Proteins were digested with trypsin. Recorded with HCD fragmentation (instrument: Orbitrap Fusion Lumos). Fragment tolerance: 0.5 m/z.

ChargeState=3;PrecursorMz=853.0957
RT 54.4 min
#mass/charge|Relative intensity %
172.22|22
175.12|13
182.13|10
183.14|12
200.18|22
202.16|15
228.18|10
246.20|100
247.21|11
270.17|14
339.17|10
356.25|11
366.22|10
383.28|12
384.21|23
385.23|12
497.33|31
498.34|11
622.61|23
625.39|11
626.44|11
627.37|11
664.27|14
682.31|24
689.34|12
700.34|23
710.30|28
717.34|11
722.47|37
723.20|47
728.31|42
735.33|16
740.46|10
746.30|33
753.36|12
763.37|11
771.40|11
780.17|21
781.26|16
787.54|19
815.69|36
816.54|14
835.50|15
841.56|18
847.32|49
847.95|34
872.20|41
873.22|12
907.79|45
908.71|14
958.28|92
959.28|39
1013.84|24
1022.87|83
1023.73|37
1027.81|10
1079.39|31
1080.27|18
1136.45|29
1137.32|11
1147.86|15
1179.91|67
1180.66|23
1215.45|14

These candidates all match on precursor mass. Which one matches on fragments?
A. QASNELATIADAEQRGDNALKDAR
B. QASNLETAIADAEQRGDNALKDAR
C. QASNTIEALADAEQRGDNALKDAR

Candidate B, QASNLETAIADAEQRGDNALKDAR. b and y ions matched in the spectrum: 15 for A, 17 for B and 15 for C.

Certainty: 0.99
Fragment annotation:
y1	175.12
y2	246.20
y7	787.54
y11^2+	622.61
y14^2+	780.17
y15^2+	815.69
y16^2+	872.20
y17^2+	907.79
y18^2+	958.28
y19^2+	1022.87
y19^3+	682.31
y20^2+	1079.39
y21^2+	1136.45
y22^2+	1179.91
y23^2+	1215.45
b2	200.18
y2-H2O	228.18
b2-H2O	182.13
b2-NH3	183.14
b3-NH3	270.17
b4-H2O	383.28
b4-NH3	384.21
b6-H2O	625.39
a2	172.22
precursor-H2O^3+	847.32